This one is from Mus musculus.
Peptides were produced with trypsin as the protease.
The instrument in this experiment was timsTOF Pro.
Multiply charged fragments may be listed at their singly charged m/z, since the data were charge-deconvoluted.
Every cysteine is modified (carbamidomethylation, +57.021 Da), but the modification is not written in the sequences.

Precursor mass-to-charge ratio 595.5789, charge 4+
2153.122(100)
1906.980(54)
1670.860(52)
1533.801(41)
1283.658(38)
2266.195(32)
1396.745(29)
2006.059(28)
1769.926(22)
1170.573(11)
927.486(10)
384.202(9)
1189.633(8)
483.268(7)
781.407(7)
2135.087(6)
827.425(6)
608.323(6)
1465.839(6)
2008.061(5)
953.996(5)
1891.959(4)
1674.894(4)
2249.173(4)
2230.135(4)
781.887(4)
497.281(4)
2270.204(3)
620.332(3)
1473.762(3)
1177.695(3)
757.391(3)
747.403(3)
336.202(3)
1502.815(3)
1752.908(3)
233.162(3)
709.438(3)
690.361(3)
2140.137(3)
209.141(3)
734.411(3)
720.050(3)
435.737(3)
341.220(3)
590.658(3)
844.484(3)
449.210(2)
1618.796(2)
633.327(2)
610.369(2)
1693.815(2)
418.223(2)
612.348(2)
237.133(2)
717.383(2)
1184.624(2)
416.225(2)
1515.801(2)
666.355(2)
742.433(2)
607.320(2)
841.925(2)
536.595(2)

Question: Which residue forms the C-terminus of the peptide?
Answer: Arginine, i.e. R.

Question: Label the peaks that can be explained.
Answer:
608.32 → y5
927.49 → y7 +YR
1170.57 → y9 +NE
1283.66 → y10 +I
1396.75 → y11 +L
1533.80 → y12 +H
1670.86 → y13 +H
1769.93 → y14 +V
1906.98 → y15 +H
954.00 → y15++
2153.12 → y17 +FV
2266.20 → y18 +L
610.37 → b5
709.44 → b6 +V
747.40 → y6-NH3
633.33 → y10-H2O++
690.36 → y11-NH3++
1515.80 → y12-H2O
827.43 → y13-NH3++
1752.91 → y14-NH3
2249.17 → y18-NH3
209.14 → VH-CO internal
237.13 → VH internal
336.20 → VHV internal
341.22 → LIN internal
384.20 → FVH internal
449.21 → EYR internal
483.27 → FVHV internal

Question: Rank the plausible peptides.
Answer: LLFVHVHHLINEYRPHQAR
Estimated confidence: 99%

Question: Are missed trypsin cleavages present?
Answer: There are none.

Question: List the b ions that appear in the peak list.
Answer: b5 and b6.